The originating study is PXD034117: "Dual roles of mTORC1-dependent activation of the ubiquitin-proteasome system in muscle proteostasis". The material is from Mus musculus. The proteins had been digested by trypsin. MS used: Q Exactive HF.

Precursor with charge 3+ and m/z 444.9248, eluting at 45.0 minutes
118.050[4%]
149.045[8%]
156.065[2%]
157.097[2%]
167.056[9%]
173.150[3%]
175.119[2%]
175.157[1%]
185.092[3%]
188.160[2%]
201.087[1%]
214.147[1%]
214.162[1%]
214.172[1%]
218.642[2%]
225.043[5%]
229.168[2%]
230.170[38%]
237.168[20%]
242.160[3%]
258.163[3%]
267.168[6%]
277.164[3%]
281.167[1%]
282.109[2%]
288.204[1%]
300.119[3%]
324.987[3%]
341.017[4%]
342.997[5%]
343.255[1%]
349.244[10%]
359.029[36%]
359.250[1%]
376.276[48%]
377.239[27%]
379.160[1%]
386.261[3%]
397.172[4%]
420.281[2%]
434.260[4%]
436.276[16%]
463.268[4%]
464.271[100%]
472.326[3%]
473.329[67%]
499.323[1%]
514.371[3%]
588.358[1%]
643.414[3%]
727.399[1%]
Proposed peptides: {"(tmt)-FSPPSDPK(tmt)": "99%"}
Chemical formula: C56[13C]8H99N11[15N]2O17
Calculated mass: 1331.7491 Da
Error: +2.6 ppm
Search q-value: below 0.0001
From protein: Titin (Ttn, A2ASS6)
Organism: Mus musculus
Order not fixed by the main ion series: P3-S5
Fragment ions: internal SP-CO = 157.097, internal SP = 185.092, cleaved tag = 230.170, y2²⁺ = 237.168, internal PSD-H2O = 282.109, internal PSD = 300.119, a1 = 349.244, y1-NH3 = 359.250, y1 = 376.276, b1 = 377.239, internal PPSD = 397.172, a2 = 436.276, b2 = 464.271, y2 = 473.329, y3 = 588.358, b5-H2O = 727.399